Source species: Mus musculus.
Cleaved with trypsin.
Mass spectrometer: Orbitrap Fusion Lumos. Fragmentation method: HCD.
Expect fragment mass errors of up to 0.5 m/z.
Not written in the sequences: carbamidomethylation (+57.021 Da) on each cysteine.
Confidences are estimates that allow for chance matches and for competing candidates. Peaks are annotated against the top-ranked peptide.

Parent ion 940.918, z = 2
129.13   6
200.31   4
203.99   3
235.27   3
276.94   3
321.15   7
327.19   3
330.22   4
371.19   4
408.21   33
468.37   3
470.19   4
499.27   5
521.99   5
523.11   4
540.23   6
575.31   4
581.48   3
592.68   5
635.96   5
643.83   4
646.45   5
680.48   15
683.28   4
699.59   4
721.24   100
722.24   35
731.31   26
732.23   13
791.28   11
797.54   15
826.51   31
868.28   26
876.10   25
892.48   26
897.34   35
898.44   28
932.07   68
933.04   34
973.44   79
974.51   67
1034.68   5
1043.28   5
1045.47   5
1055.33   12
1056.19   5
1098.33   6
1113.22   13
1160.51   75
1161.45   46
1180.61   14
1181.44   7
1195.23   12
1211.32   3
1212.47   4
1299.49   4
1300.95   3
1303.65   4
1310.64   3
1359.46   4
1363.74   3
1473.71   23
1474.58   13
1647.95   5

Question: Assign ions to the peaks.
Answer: 321.15 (y3 +SSK); 408.21 (y4 +S); 721.24 (y7 +PTD); 1098.33 (y10 +DFD); 646.45 (b6); 898.44 (b8 +HD); 1045.47 (b9 +F); 1160.51 (b10 +D); 1473.71 (b13 +PTD); 868.28 (b16++ +SSS); 129.13 (y1-H2O); 932.07 (parent-H2O++); 722.24 (y7 13C); 1161.45 (b10 13C); 1474.58 (b13 13C)

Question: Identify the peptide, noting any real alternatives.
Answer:
1) VERSSSHDFDPTDSSSK	99%

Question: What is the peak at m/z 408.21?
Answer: Ion y4 is the peak at m/z 408.21: the last 4 residues (SSSK), charge 1+.